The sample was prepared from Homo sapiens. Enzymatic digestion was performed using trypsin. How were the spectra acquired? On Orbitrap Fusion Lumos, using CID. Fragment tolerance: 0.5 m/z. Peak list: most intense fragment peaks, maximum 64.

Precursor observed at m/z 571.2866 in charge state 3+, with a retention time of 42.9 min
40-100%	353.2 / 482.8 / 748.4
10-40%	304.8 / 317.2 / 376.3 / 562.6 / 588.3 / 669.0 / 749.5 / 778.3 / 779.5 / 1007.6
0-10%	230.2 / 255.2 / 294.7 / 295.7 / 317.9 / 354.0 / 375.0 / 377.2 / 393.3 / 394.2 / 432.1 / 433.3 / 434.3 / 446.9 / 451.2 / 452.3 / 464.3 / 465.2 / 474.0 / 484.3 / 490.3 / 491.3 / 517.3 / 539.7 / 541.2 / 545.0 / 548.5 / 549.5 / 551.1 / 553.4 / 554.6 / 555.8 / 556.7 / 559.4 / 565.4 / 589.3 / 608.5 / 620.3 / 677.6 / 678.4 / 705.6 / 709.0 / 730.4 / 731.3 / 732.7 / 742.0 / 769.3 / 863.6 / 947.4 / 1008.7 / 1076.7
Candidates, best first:
1. [+229.1629]-FGRN[+0.9840]GSDC[+57.0215]PDK[+229.1629] 0.99
PTMs: a TMT 6/10/11-plex tag on the N-terminus, deamidation on N4, carbamidomethylation on C8 and a TMT 6/10/11-plex tag on K11
Elemental formula: C66[13C]8H116N18[15N]2O24S
Error: -1.3 ppm
Explained intensity: 60%
Protein's organism: Homo sapiens
Residues the ladder does not order: F1-G2, G5-D7
Ions assigned:
- y1, 376.3
- y2, 491.3
- y3, 588.3
- y3++, 294.7
- y4, 748.4
- y7, 1007.6
- b2, 434.3
- b3++, 295.7
- b4++, 353.2
- b7++, 482.8
- b8++, 562.6
- b10++, 669.0
- y3 isotope, 589.3
- y4 isotope, 749.5
- y7 isotope, 1008.7